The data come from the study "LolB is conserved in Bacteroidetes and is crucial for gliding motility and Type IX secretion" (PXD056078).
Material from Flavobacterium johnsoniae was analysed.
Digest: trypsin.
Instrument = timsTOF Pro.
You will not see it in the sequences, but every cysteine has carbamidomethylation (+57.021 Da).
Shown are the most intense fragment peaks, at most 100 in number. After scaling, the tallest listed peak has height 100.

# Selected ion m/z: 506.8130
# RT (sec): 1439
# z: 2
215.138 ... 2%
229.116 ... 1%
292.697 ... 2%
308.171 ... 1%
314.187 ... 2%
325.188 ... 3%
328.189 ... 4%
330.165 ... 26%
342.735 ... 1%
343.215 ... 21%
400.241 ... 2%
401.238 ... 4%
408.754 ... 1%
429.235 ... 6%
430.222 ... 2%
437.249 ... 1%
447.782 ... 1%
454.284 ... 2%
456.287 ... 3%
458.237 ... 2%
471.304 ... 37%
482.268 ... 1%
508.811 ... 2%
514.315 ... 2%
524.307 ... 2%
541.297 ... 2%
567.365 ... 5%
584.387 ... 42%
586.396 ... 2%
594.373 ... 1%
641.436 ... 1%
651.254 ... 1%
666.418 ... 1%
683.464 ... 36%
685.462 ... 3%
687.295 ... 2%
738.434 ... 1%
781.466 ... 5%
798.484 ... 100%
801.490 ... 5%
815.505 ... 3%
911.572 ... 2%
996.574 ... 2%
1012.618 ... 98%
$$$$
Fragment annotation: y3 +PAR (343.215), y4 +K (471.304), y5 +L (584.387), y5²⁺ (292.697), y6 +V (683.464), y7 +D (798.484), y8 +L (911.572), y8²⁺ (456.287), b2 +TL (215.138), b3 +D (330.165), b4 +V (429.235), y4-NH3 (454.284), y5-NH3 (567.365), y7-NH3 (781.466), y8-NH3²⁺ (447.782), b5-H2O (524.307), a4 (401.238), p (1012.618), internal LDV (328.189)
Peptide: TLDVLKPAR
Confidence: confident, 99%
Modified residues: none | Chemical formula: C45H81N13O13 | Calculated mass: 1011.6077 Da | Bonds covered: 6 of 8 | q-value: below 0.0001 | From protein: TonB-linked outer membrane protein, SusC/RagA family (SAMN05444388_105177, A0A1M5NZ50) | Protein's organism: Flavobacterium johnsoniae | Precursor neutral mass: 1011.611 Da | Residues the ladder does not order: P7-R9